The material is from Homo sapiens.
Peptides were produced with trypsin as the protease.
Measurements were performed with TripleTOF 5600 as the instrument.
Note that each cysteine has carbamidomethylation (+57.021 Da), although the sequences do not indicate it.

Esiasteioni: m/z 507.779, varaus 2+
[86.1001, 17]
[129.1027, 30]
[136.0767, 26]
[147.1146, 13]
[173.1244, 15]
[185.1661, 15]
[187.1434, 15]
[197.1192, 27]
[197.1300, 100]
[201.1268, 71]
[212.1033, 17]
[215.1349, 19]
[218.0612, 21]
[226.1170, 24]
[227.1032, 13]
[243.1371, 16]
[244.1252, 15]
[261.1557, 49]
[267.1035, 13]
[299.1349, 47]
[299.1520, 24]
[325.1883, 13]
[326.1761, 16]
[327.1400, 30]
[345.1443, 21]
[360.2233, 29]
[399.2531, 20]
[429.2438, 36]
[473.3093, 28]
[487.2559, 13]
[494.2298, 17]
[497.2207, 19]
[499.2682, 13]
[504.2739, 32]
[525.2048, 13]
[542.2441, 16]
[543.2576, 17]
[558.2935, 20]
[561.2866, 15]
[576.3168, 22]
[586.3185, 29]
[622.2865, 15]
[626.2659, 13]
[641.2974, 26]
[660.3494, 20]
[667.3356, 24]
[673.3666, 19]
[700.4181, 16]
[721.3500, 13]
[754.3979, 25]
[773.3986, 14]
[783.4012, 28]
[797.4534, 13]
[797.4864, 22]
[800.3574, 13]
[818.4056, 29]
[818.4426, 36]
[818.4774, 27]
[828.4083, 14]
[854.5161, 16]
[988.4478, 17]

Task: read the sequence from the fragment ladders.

Precursor m/z = 507.779, charge = 2+, neutral mass = 1013.543 Da.

For the y series, read from the C-terminus and start from water plus a proton (19.018):
y1 147.1146: +128.0968 = K
y2 261.1557: +114.0411 = N
y3 360.2233: +99.0676 = V
y4 473.3093: +113.0860 = L/I
y? 797.4864: +324.1771 = residues left unassigned
y? 854.5161: +57.0297 = G
Step from the final y ion to the whole peptide (MH+): 160.03 = C(+57.02)

The b series is read from the N-terminus and starts from a proton (1.007):
b2 218.0612: +217.0539 = a gap that fits C(+57.02) + G (order open)
b? 542.2441: +324.1829 = residues left unassigned
b? 754.3979: +212.1538 = a gap that fits L/I + V (order open)
What is left from the last b ion to MH+ less water: 242.14 = a gap that fits E + L/I, or K + N (order open)

The steps fix CG[324.1829 Da]LVNK, where a mass stands for residues that they leave open. Read L as L or I.

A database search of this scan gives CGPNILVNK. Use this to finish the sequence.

The gap of 324.1829 is PNI, calculated 324.180.
Whole peptide: calculated 1013.533 Da, measured 1013.543.

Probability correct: 99%
Assignments: y1-H2O 129.10, y1 147.11, b2 218.06, y2-NH3 244.13, y2 261.16, y3 360.22, y7++ 399.25, y4 473.31, precursor-NH3++ 499.27, b5-NH3 525.20, b5 542.24, b7 754.40, y7 797.49, y8 854.52